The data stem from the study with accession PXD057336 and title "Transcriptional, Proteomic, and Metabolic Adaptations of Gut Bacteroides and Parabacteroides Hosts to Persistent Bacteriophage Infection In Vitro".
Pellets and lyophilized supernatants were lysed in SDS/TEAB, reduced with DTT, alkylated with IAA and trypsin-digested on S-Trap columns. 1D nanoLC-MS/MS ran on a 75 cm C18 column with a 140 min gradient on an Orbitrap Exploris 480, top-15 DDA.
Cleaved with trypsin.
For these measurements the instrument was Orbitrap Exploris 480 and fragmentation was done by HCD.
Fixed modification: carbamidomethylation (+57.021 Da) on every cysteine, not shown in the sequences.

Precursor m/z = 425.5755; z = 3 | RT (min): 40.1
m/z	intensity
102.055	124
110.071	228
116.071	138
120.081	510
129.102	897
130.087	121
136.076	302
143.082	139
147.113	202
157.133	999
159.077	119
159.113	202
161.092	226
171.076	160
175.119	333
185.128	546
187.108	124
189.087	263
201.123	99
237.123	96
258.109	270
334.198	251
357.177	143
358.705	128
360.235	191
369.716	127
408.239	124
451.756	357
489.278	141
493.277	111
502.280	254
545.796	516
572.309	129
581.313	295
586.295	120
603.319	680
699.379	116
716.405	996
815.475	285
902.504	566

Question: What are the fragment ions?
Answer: 175.119 is y(1)+ +R, 360.235 is y(3)+ +GK, 489.278 is y(4)+ +E, 603.319 is y(5)+ +N, 716.405 is y(6)+ +L, 358.705 is y(6)++, 815.475 is y(7)+ +V, 408.239 is y(7)++, 902.504 is y(8)+ +S, 451.756 is y(8)++, 502.280 is y(9)++ +T, 545.796 is y(10)++ +S, 581.313 is y(11)++ +A, 185.128 is b(2)+ +LA, 586.295 is y(5)-NH3+, 699.379 is y(6)-NH3+, 493.277 is y(9)-H2O++, 572.309 is y(11)-H2O++, 157.133 is a(2)+, 159.077 is AS internal, 159.113 is SV-CO internal, 161.092 is ST-CO internal, 171.076 is ST-H2O internal, 187.108 is SV internal, 189.087 is ST internal, 357.177 is LNE internal, 102.055 is imm. E

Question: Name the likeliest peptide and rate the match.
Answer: LASTSVLNEGKR (secure)

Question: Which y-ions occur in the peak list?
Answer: y1, y3, y4, y5, y6, y7, y8, y9, y10 and y11.

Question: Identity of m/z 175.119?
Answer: m/z 175.119, ion y(1)+, the last residue (R), charge 1+.

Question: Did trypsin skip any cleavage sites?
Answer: It contains 1, located after K11.

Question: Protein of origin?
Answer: Arabinogalactan endo-beta-1,4-galactanase (ganB, A0A6N2TFS0, Bacteroides intestinalis), residues 332 to 343 (shared; other genes: 4).